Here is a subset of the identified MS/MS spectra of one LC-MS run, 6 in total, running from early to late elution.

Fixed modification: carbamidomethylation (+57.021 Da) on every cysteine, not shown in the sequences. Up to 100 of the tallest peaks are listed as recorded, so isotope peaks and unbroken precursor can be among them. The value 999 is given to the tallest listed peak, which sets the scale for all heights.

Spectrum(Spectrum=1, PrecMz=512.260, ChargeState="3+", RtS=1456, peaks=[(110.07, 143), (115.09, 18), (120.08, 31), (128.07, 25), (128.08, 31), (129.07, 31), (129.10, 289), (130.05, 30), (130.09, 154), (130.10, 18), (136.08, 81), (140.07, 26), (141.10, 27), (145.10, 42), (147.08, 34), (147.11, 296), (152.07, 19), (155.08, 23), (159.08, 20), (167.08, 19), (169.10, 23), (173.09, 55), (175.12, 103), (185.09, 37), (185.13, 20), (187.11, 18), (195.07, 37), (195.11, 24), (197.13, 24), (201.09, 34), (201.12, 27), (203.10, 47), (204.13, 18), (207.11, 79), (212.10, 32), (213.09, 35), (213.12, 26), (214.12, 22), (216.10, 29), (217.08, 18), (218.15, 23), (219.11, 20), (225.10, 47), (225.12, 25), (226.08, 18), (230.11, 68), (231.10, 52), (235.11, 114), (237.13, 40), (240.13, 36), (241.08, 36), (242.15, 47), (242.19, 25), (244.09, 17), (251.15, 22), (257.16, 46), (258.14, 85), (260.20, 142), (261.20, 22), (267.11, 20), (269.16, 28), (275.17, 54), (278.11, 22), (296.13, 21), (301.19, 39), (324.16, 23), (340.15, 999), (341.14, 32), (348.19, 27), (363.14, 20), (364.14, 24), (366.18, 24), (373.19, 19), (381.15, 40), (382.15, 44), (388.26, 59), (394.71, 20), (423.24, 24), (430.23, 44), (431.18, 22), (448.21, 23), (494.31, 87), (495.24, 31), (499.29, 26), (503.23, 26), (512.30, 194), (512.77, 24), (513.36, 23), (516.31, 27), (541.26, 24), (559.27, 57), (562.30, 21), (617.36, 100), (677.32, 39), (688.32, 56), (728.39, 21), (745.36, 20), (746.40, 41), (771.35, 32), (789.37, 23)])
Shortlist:
* KTEAEETETQIQK [0.99]
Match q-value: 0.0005; Neutral mass: 1533.758 Da
Labelled peaks: 147.11 (y1), 129.10 (y1-18), 130.09 (y1-17), 617.36 (y5), 258.14 (y2-17), 388.26 (y3), 559.27 (b5), 688.32 (b6), 275.17 (y2), 257.16 (y2-18), 430.23 (b4), 746.40 (y6), 771.35 (b7-18), 516.31 (y4), 213.12 (b2-17), 499.29 (y4-17), 541.26 (b5-18), 789.37 (b7), 431.18 (internal TEAE), 728.39 (y6-18), 130.10 (y1-18 iso1)

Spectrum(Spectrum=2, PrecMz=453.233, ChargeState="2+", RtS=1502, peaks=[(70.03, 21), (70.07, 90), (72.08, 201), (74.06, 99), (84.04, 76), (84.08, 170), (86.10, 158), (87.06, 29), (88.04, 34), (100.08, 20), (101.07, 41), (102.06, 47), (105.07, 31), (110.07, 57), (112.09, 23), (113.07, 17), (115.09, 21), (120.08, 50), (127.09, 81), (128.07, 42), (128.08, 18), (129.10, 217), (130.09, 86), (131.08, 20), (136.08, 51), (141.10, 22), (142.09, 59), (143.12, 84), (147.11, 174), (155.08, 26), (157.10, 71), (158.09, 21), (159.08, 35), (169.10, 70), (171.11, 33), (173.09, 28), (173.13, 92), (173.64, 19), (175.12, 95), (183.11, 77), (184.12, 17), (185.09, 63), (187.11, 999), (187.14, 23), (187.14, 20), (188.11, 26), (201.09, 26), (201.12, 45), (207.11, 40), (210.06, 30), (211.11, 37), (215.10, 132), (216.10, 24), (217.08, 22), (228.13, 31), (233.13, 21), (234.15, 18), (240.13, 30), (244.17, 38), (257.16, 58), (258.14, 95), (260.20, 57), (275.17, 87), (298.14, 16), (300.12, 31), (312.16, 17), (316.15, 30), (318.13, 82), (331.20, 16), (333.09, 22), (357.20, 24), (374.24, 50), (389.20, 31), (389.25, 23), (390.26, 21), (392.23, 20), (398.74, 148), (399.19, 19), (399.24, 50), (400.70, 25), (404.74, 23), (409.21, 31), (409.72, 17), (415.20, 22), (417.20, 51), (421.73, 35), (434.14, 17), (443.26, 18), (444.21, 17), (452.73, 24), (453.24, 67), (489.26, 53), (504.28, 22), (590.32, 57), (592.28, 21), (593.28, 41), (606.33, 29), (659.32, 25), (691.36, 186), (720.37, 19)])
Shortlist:
* DVTTDVQK [0.99]
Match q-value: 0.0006; Neutral mass: 904.451 Da
Labelled peaks: 187.11 (a2), 129.10 (y1-18), 72.08 (immonium V), 691.36 (y6), 147.11 (y1), 84.08 (immonium K-17), 215.10 (b2), 74.06 (immonium T), 258.14 (y2-17), 275.17 (y2), 130.09 (y1-17), 318.13 (internal TTD), 84.04 (immonium Q-17), 257.16 (y2-18), 590.32 (y5), 489.26 (y4), 417.20 (b4), 374.24 (y3), 101.07 (immonium Q), 88.04 (a1), 300.12 (internal TTD-18), 316.15 (b3), 188.11 (a2 iso1), 399.19 (b4-18), 444.21 (internal TDVQ), 298.14 (b3-18)

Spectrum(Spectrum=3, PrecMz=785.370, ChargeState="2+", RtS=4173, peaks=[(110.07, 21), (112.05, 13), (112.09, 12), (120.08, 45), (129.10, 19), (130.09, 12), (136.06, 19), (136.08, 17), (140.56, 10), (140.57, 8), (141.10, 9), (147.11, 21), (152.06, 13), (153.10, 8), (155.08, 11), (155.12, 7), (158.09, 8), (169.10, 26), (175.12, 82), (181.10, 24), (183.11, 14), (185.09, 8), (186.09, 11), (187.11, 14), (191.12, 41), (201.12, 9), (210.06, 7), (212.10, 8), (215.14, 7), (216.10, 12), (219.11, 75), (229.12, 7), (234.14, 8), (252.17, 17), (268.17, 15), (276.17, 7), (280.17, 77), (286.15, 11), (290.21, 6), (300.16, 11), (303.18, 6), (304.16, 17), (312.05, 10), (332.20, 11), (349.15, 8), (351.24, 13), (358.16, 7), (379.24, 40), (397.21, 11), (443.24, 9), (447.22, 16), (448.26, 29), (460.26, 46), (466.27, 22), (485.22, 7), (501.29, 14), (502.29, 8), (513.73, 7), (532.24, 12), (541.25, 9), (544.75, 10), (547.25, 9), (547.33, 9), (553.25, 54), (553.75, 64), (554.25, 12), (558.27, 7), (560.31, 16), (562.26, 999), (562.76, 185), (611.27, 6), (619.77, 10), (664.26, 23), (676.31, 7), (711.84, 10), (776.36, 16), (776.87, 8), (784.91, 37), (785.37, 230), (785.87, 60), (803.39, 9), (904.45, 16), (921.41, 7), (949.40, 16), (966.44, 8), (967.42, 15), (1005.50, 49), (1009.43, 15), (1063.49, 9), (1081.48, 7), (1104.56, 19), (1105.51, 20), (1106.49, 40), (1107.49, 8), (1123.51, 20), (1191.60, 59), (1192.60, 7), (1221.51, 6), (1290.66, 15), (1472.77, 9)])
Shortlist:
* FALDPGGSSYDRER [0.99]
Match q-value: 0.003; Neutral mass: 1568.725 Da
Labelled peaks: 562.26 (y10^2+), 785.37 (p^2+), 562.76 (y10^2+ iso1), 175.12 (y1), 219.11 (b2), 553.75 (y10-17^2+), 785.87 (p^2+ iso1), 553.25 (y10-18^2+), 460.26 (y3), 120.08 (immonium F), 191.12 (a2), 1106.49 (y10-17), 1123.51 (y10), 1105.51 (y10-18), 136.08 (immonium Y), 304.16 (y2), 776.36 (p-18^2+), 447.22 (b4), 1009.43 (y9-17), 554.25 (y10-17^2+ iso1), 112.09 (immonium R-17), 155.08 (internal PG), 397.21 (internal ALDP), 286.15 (y2-18), 300.16 (internal ALD), 332.20 (b3), 619.77 (y11^2+), 711.84 (y13^2+), 201.12 (internal LD-28), 443.24 (y3-17), 1107.49 (y10-17 iso1), 158.09 (y1-17), 212.10 (internal PGG), 513.73 (y9^2+), 558.27 (y4-17), 485.22 (y8^2+), 676.31 (y12^2+), 229.12 (internal LD), 1221.51 (y11-17)

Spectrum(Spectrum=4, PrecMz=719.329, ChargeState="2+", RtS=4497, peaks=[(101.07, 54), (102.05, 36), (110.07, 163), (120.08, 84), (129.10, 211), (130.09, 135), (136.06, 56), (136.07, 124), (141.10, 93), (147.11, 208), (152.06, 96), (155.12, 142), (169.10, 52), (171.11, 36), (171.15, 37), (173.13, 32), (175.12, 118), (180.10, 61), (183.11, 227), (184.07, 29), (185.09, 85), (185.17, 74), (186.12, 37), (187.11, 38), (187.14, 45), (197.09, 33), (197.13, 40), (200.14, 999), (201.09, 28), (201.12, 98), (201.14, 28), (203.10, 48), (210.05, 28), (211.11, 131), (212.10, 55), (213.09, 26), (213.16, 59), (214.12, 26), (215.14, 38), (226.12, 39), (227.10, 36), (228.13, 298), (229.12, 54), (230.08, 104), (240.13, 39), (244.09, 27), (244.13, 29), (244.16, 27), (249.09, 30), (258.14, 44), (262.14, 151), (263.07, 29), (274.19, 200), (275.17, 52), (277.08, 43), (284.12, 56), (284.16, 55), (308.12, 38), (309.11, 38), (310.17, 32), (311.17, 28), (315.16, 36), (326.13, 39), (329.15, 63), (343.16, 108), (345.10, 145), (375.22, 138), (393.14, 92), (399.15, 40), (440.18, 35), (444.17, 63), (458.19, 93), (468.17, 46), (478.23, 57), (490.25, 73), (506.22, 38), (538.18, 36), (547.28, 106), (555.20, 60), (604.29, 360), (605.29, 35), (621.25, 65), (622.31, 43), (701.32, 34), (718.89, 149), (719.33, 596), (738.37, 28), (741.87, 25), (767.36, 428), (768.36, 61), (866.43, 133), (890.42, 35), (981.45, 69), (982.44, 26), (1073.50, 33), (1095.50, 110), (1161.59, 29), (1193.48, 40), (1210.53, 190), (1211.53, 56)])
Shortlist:
* NLDNDVYGGDLDK [0.99]
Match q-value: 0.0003; Neutral mass: 1436.643 Da
Labelled peaks: 200.14 (a2), 719.33 (p^2+), 767.36 (y7), 604.29 (y6), 228.13 (b2), 129.10 (y1-18), 147.11 (y1), 1210.53 (y11), 262.14 (y2), 345.10 (internal DND), 375.22 (y3), 130.09 (y1-17), 866.43 (y8), 211.11 (b2-17), 136.07 (immonium Y), 1095.50 (y10), 343.16 (b3), 547.28 (y5), 230.08 (internal DN), 201.12 (internal LD-28), 458.19 (internal LDND), 393.14 (internal YGGD), 490.25 (y4), 981.45 (y9), 329.15 (internal NDV), 444.17 (internal DNDV), 768.36 (y7 iso1), 555.20 (b5-17), 1211.53 (y11 iso1), 229.12 (internal LD), 1193.48 (y11-17), 326.13 (b3-17), 315.16 (a3), 440.18 (b4-17), 244.13 (y2-18), 201.14 (a2 iso1)

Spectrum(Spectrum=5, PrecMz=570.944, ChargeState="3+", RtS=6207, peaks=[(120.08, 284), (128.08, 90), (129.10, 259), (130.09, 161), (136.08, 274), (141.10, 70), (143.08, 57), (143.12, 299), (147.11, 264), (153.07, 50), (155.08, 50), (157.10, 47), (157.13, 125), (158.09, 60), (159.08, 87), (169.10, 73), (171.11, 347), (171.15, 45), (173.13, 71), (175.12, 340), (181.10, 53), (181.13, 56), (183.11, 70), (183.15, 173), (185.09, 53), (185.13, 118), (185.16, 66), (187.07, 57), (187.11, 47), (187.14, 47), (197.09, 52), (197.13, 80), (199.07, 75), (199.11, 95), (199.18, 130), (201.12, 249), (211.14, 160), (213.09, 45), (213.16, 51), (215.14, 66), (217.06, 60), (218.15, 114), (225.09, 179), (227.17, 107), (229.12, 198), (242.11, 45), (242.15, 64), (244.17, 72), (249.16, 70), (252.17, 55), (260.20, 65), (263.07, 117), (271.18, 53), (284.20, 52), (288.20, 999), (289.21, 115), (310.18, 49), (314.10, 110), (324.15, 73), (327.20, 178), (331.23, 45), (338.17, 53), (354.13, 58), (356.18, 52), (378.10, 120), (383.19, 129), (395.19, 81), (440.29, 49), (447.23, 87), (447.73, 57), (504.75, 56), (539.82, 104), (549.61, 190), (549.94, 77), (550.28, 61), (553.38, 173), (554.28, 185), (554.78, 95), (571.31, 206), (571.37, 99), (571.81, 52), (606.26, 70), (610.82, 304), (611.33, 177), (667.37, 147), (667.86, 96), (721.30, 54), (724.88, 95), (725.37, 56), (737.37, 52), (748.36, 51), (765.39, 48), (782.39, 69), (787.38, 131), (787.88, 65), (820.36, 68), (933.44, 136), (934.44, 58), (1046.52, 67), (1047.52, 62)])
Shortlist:
* M(ox)DDILVDRYGNDLR [0.99]
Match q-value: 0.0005; Neutral mass: 1709.810 Da
Labelled peaks: 288.20 (y2), 175.12 (y1), 610.82 (y10^2+), 136.08 (immonium Y), 549.61 (p-64^3+), 554.28 (y9^2+), 611.33 (y10^2+ iso1), 667.37 (y11^2+), 378.10 (b3), 263.07 (b2), 289.21 (y2 iso1), 314.10 (b3-64), 724.88 (y12^2+), 447.23 (y7^2+), 549.94 (p-64^3+ iso1), 199.07 (b2-64), 782.39 (y13^2+), 550.28 (p-64^3+ iso2), 158.09 (y1-17), 447.73 (y7^2+ iso1), 504.75 (y8^2+), 271.18 (y2-17), 737.37 (y6)

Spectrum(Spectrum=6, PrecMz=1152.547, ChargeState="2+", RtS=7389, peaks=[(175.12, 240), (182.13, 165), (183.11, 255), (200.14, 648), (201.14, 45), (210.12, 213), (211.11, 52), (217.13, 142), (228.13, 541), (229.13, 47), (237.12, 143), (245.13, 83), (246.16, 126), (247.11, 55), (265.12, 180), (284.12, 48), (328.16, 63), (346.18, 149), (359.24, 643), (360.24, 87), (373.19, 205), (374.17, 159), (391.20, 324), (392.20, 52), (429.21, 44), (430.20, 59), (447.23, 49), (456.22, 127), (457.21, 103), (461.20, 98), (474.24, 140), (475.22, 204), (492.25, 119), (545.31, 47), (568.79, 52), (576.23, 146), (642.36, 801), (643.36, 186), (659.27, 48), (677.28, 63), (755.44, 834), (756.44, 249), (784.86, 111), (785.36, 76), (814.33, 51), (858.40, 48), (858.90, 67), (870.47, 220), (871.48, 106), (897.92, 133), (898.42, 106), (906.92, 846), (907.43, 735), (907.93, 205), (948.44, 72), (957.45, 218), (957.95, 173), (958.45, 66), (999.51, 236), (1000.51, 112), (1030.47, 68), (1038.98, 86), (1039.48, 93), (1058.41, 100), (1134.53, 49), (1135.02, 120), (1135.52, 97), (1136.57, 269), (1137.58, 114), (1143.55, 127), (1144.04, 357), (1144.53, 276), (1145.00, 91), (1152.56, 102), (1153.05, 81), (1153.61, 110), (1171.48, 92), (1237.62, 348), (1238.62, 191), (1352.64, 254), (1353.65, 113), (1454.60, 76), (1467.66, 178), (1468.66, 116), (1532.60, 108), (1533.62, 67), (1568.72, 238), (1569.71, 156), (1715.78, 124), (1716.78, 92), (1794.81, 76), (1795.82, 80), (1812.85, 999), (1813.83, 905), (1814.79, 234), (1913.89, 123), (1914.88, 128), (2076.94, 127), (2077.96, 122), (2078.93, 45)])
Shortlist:
* QVYTPFTDDTHEDLPADIAR [0.99]
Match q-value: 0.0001; Neutral mass: 2303.079 Da
Labelled peaks: 1812.85 (y16), 906.92 (y16^2+), 755.44 (y7), 642.36 (y6), 907.43 (y16^2+ iso1), 200.14 (a2), 359.24 (y3), 228.13 (b2), 1144.04 (p-17^2+), 1237.62 (y11), 391.20 (b3), 1144.53 (p-17^2+ iso1), 1136.57 (y10), 1352.64 (y12), 756.44 (y7 iso1), 175.12 (y1), 1568.72 (y14), 999.51 (y9), 870.47 (y8), 957.45 (y17^2+), 210.12 (b2-18), 373.19 (b3-18), 907.93 (y16^2+ iso2), 475.22 (b4-17), 1238.62 (y11 iso1), 643.36 (y6 iso1), 265.12 (internal YT), 1467.66 (y13), 957.95 (y17^2+ iso1), 374.17 (b3-17), 1569.71 (y14 iso1), 346.18 (internal TPF), 576.23 (internal PFTDD), 237.12 (internal YT-28), 217.13 (internal PF-28), 474.24 (b4-18), 897.92 (y16-18^2+), 1914.88 (y17 iso1), 2076.94 (y18), 1143.55 (p-18^2+), 246.16 (y2), 1715.78 (y15), 1913.89 (y17), 2077.96 (y18 iso1), 492.25 (b4), 1468.66 (y13 iso1), 1137.58 (y10 iso1), 1353.65 (y12 iso1), 1000.51 (y9 iso1), 784.86 (y14^2+), 898.42 (y16-18^2+ iso1), 871.48 (y8 iso1), 461.20 (internal PFTD), 1039.48 (y18^2+ iso1), 1716.78 (y15 iso1), 360.24 (y3 iso1), 1038.98 (y18^2+), 245.13 (internal PF), 785.36 (y14^2+ iso1), 948.44 (y17-18^2+), 1030.47 (y18-17^2+), 858.90 (y15^2+ iso1), 958.45 (y17^2+ iso2), 677.28 (internal PFTDDT), 328.16 (internal TPF-18), 247.11 (internal YT-18), 211.11 (b2-17), 568.79 (y10^2+), 392.20 (b3 iso1), 447.23 (internal TPFT), 284.12 (internal PAD), 858.40 (y15^2+), 545.31 (y5), 201.14 (a2 iso1)

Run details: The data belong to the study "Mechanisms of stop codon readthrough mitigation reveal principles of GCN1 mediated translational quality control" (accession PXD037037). The study's record names Caenorhabditis elegans and Homo sapiens. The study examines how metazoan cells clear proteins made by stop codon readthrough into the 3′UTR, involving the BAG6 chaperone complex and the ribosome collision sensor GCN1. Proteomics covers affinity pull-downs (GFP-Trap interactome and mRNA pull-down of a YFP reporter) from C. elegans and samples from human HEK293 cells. Protein cleavage by trypsin. Setup: Q Exactive HF, HCD.